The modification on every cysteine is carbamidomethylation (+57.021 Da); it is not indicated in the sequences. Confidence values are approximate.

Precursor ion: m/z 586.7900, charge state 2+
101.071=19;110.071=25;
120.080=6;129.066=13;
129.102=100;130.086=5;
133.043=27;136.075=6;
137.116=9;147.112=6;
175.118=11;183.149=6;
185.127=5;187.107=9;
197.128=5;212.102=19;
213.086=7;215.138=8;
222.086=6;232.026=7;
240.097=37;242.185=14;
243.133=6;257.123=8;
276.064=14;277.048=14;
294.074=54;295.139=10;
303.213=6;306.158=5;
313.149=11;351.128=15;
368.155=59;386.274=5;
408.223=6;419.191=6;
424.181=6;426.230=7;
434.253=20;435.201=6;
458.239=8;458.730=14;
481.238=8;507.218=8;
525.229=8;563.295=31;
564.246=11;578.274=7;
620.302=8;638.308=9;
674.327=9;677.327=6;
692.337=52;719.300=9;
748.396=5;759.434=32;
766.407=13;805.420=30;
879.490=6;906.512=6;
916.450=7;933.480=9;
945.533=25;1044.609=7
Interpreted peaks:
* 101.071 = imm(Q)
* 129.102 = y(1)-H2O
* 130.086 = y(1)-NH3
* 147.112 = y(1)
* 212.102 = a(2)
* 222.086 = b(2)-H2O
* 240.097 = b(2)
* 303.213 = y(2)
* 351.128 = b(3)-NH3
* 368.155 = b(3)
* 434.253 = y(3)
* 458.239 = y(7)-H2O++
* 458.730 = y(7)-NH3++
* 481.238 = b(4)
* 563.295 = y(4)
* 578.274 = prec-NH3++
* 674.327 = y(5)-H2O
* 692.337 = y(5)
* 805.420 = y(6)
* 916.450 = y(7)-NH3
* 933.480 = y(7)
Best hit: (pyro)-QQQLEEMRK, 99%
Modifications: cyclisation to pyroglutamate on the N-terminus; Formula: C48H81N15O17S; Calculated mass: 1171.5656 Da; Bond coverage: 7 of 8; Taxon: Homo sapiens; Stretches of unproven order: Q1-Q2

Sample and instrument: Species of origin: Homo sapiens. Sample details: strain: HEK293; material: cells; extract: total proteome; method: SILAC labelling; fraction: 12. Proteins were cut into peptides with trypsin. The spectra were recorded with HCD fragmentation.